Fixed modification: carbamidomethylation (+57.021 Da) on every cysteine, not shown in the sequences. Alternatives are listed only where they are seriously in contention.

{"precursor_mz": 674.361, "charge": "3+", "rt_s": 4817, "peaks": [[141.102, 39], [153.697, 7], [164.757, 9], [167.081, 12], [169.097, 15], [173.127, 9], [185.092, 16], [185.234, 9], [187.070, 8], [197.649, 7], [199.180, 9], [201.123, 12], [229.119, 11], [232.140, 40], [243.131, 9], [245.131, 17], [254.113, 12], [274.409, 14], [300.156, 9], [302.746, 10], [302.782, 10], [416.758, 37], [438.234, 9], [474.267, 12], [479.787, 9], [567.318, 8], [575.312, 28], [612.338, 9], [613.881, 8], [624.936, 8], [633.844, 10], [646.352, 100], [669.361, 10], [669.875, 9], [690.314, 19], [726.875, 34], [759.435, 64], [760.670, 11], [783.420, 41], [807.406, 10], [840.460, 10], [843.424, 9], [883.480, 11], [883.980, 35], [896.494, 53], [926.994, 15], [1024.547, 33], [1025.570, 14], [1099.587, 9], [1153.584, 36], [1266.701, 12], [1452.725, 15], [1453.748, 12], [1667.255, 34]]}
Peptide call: APSSLLDALEQHLATLEGR
Chance of being right: 99%
Modifications: none | Molecular formula: C87H145N25O30 | Matched intensity: 64%
Assigned peaks: 141.102 is a2, 167.081 is int. PS-18, 169.097 is b2, 173.127 is int. SL-28, 185.092 is int. PS, 187.070 is int. DA, 201.123 is int. SL, 229.119 is int. LD, 232.140 is y2, 243.131 is int. LE, 300.156 is int. LDA, 438.234 is b5-18, 474.267 is y4, 575.312 is y5, 633.844 is y11(2+), 646.352 is y6, 669.361 is y12(2+), 726.875 is y13(2+), 759.435 is y7, 783.420 is y14(2+), 883.480 is y16(2+), 896.494 is y8, 926.994 is y17(2+), 1024.547 is y9, 1153.584 is y10, 1452.725 is y13

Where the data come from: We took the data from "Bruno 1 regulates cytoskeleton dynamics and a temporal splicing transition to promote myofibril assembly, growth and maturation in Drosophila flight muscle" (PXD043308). The biological material was derived from Drosophila melanogaster. Sample details: material: flight muscle. The proteins were cleaved with trypsin. Precursors were fragmented using HCD; instrument: Q Exactive HF.